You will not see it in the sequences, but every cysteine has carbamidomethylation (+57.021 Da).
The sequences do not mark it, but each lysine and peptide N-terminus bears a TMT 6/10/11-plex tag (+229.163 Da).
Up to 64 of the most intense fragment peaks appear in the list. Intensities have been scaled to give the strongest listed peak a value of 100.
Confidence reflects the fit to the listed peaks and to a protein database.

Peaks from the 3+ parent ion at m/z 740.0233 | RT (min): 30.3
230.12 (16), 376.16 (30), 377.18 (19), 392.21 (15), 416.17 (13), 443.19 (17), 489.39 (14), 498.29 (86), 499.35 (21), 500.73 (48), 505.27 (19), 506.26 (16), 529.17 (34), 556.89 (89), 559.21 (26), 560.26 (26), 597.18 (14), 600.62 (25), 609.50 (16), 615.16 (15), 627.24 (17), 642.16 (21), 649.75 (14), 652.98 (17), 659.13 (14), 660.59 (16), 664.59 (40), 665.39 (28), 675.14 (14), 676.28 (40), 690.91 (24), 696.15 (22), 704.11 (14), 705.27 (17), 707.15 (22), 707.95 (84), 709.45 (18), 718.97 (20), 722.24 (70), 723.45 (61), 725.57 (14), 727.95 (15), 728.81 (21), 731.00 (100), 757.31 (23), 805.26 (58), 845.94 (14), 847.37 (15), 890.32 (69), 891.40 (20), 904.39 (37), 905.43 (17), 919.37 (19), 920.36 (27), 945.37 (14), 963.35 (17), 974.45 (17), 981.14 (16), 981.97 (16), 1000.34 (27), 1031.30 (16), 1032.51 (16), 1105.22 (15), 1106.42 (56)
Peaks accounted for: y3 (392.21) | b2 (443.19) | b7^2 or y8-H2O^2 (500.73) | y4 (529.17) | y5 (676.28) | y12^2 (731.00) | b5 (757.31) | y6 (805.26) | y7 (904.39) | y7 13C (905.43) | y16^2 (945.37) | b7 or y8-H2O (1000.34)
Matches:
- VNAQDNELSNVEFHCGR (prob. 0.99)
Formula: C89[13C]4H145N28[15N]O32S
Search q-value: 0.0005
Protein: tRNA (uracil-5-)-methyltransferase homolog A (TRMT2A, Q8IZ69)
Protein positions: 472-488
Species: Homo sapiens
Observed mass: 2217.048 Da
Stretches of unproven order: A3-D5, N6-N10, C15-R17

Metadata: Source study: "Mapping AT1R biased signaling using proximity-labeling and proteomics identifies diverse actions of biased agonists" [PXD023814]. This sample is of Homo sapiens origin. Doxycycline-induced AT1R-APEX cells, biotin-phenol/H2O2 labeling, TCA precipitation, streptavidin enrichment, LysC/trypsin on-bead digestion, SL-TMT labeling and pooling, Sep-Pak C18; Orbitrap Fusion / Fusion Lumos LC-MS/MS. Sample conditions: material: cells (streptavidin-enriched proximity-labeled proteins); genotype: doxycycline-inducible AT1R-APEX overexpression; extract: biotin-streptavidin enrichment; method: TMT multiplexed labeling, Orbitrap. The peptides result from digestion with trypsin. Fragmented using CID. Expect fragment mass errors of up to 0.5 m/z.